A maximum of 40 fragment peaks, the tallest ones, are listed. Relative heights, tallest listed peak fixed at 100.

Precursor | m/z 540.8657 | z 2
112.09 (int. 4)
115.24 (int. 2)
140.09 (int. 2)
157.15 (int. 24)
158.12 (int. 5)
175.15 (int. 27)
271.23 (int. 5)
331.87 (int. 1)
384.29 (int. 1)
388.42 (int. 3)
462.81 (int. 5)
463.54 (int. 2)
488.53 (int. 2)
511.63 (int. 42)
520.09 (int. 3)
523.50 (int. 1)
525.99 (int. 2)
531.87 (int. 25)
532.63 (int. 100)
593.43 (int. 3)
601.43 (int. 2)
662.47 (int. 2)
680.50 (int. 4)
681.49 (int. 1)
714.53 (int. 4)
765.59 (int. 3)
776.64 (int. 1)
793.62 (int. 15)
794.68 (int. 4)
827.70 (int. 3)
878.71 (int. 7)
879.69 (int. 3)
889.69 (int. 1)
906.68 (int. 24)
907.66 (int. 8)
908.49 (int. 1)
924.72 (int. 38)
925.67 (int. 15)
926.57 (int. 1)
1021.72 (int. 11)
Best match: RPLLLSLLR (60%)
Neutral mass: 1079.717 Da
Fragment matches: nothing assigned

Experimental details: Experimental condition: run type: standard. Note that fragmentation was by HCD. Sample: chemically synthesised peptides.